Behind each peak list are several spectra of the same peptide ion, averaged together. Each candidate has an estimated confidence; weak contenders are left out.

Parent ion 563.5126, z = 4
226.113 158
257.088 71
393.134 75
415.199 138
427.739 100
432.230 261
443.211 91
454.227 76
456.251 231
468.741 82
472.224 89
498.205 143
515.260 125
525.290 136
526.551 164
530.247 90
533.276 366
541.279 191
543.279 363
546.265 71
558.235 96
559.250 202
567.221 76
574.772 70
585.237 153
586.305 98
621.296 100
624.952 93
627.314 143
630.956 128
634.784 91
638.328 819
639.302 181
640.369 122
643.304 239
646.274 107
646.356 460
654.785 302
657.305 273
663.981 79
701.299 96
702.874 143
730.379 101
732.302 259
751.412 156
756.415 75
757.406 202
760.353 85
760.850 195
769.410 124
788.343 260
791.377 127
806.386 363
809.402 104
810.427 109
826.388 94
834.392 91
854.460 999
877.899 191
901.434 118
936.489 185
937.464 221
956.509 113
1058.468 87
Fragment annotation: y3-NH3 = 415.199 | y3 = 432.230 | y7^2+ = 472.224 | b4 = 498.205 | y4-H2O = 515.260 | y4 = 533.276 | parent-NH3^4+ = 559.250 | b5-H2O = 567.221 | b5 = 585.237 | y15^3+ = 630.956 | y10-NH3^2+ = 634.784 | y10^2+ = 643.304 | b11-NH3^2+ = 646.274 | y5 = 646.356 | b11^2+ = 654.785 | y16^3+ = 663.981 | b6 = 732.302 | y12^2+ = 760.353 | y6 = 806.386 | y8 = 1058.468
Potential peptides:
* C(cam)TVHSFPHNIDHC(cam)LTWAR - confident
Modified residues: carbamidomethylation on C1 and carbamidomethylation on C13
Elemental formula: C98H143N31O27S2
Monoisotopic mass: 2250.0211 Da
Bond coverage: 12 of 17
Order not fixed by the main ion series: C1-T2, P7-H8, N9-I10, W16-R18

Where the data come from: The specimen is from Zea mays. Fragmentation = CID.